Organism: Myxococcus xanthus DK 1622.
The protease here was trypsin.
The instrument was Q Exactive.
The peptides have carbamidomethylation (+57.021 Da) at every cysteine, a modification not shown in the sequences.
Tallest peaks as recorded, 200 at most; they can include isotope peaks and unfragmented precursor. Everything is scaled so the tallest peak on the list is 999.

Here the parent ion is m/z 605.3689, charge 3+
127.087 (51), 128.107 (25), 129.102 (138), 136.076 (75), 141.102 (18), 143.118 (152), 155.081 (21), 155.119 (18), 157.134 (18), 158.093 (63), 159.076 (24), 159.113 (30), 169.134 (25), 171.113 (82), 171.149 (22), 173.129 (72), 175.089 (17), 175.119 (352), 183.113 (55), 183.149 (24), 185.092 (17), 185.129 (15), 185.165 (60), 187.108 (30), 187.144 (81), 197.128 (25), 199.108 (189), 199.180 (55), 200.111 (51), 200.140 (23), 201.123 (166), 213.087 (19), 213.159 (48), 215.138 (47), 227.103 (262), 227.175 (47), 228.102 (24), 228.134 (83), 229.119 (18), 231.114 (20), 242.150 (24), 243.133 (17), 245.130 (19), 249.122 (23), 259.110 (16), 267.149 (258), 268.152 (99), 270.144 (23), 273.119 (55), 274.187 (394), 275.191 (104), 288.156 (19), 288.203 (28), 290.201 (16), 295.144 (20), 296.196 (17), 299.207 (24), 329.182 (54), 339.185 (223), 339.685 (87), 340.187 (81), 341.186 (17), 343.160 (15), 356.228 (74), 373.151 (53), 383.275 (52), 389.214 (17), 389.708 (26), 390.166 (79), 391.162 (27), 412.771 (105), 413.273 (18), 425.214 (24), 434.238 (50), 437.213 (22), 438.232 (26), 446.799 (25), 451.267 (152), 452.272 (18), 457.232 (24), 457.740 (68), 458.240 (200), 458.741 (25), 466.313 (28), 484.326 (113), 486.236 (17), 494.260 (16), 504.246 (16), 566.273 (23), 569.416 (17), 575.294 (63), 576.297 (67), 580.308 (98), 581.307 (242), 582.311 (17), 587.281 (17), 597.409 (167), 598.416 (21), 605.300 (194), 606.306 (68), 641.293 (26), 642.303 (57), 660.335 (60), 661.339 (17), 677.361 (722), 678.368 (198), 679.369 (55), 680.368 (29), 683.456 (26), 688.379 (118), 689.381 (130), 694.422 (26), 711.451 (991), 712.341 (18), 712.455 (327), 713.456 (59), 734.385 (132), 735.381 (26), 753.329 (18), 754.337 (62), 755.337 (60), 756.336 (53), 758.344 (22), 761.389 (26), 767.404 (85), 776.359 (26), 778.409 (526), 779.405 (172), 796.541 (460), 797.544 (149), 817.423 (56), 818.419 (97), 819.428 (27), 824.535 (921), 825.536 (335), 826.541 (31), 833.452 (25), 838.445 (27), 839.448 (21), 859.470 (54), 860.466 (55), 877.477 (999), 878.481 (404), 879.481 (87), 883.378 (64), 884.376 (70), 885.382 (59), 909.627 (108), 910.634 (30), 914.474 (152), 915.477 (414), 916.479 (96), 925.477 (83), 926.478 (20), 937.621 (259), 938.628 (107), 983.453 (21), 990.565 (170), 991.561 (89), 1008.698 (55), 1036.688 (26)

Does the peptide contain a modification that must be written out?
No, none.

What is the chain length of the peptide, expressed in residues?
It contains 15 residues.

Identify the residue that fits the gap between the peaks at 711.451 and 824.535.
The difference is 113.084, which corresponds to leucine or isoleucine (L/I), residue mass 113.084.

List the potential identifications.
RIITLNLIVTPEYLR (near certain, 99%)

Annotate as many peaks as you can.
127.087 b2-NH3^2, 136.076 imm(Y), 158.093 y1-NH3, 171.113 int. TP-CO, 173.129 int. VT-CO, 175.119 y1, 183.113 int. VT-H2O, 185.165 int. IV-CO, 187.144 int. IT-CO, 197.128 int. IT-H2O, 199.108 int. TP, 199.180 int. II-CO, 200.111 int. TP iso1, 200.140 int. LN-CO, 201.123 int. VT, 213.159 int. IV, 215.138 int. IT, 227.103 int. PE, 227.175 int. II, 228.134 int. LN, 288.203 y2, 290.201 b5-H2O^2, 299.207 b5^2, 329.182 int. TLN, 339.185 y5^2, 339.685 y5^2 iso1, 356.228 b6^2, 383.275 b3, 389.708 y6^2, 390.166 int. PEY, 412.771 b7^2, 413.273 b7^2 iso1, 434.238 y3-NH3, 451.267 y3, 452.272 y3 iso1, 466.313 b4-H2O, 484.326 b4, 569.416 a5, 580.308 y4, 597.409 b5, 598.416 b5 iso1, 660.335 y5-NH3, 661.339 y5-NH3 iso1, 677.361 y5, 678.368 y5 iso1, 679.369 y5 iso2, 680.368 y5 iso3, 683.456 a6, 694.422 b6-NH3, 711.451 b6, 712.455 b6 iso1, 713.456 b6 iso2, 761.389 y6-NH3, 778.409 y6, 779.405 y6 iso1, 796.541 a7, 797.544 a7 iso1, 824.535 b7, 825.536 b7 iso1, 826.541 b7 iso2, 859.470 y7-H2O, 860.466 y7-H2O iso1, 877.477 y7, 878.481 y7 iso1, 879.481 y7 iso2, 909.627 a8, 910.634 a8 iso1, 937.621 b8, 938.628 b8 iso1, 990.565 y8, 991.561 y8 iso1, 1008.698 a9, 1036.688 b9

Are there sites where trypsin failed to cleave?
The chain stayed uncut after R1, which makes 1.

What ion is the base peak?
The signal at m/z 877.477 corresponds to y7, namely the last 7 residues (VTPEYLR), charge 1+.